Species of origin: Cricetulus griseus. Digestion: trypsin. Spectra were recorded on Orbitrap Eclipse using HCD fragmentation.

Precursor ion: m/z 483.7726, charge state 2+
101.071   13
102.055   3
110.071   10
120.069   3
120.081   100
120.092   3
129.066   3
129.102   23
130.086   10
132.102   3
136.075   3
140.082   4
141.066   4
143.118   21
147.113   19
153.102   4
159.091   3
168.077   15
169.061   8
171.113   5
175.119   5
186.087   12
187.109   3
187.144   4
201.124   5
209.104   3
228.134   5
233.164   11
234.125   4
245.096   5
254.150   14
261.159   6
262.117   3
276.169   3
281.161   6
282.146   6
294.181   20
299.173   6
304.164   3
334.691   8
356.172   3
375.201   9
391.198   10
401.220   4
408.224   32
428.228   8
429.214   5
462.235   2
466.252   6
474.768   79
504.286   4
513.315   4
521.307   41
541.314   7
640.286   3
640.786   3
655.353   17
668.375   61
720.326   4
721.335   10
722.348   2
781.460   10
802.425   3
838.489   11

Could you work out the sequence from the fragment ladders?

Precursor (2+) at m/z 483.7726: neutral mass 965.531 Da.

Beginning at water plus a proton (19.018), read the y ions from the C-terminus:
y1 147.113: +128.095 = K
y2 294.181: +147.068 = F
y3 408.224: +114.043 = N
y4 521.307: +113.083 = L/I
y5 668.375: +147.068 = F
y6 781.460: +113.085 = L/I
MH+ minus the last y ion: 185.08 = a mass that would fit A + N, or G + Q

b ladder (N-terminus first), start = proton (1.007):
b2 186.087: +185.080 = a mass that would fit A + N, or G + Q
b3 299.173: +113.086 = L/I

These singly charged ions give only part of the sequence: (185.080 Da)LFLNFK. Leu and Ile weigh the same, so both are written L.

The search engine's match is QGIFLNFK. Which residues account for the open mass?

185.080 Da is QG, whose residues add up to 185.080.
The peptide's calculated mass is 965.533 Da.

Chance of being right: 99%
Explained peaks:
mz,ion
101.071,a1
120.081,imm. F
129.102,y1-H2O
130.086,y1-NH3
143.118,int(GI-CO)
147.113,y1
168.077,b2-H2O
169.061,b2-NH3
171.113,int(GI)
186.087,b2
228.134,int(LN)
234.125,int(NF-CO)
261.159,y4²⁺
262.117,int(NF)
276.169,y2-H2O
281.161,b3-H2O
282.146,b3-NH3
294.181,y2
299.173,b3
334.691,y5²⁺
375.201,int(FLN)
391.198,y3-NH3
408.224,y3
428.228,b4-H2O
429.214,b4-NH3
474.768,parent-H2O²⁺
504.286,y4-NH3
521.307,y4
541.314,b5-H2O
655.353,b6-H2O
668.375,y5
781.460,y6
802.425,b7-H2O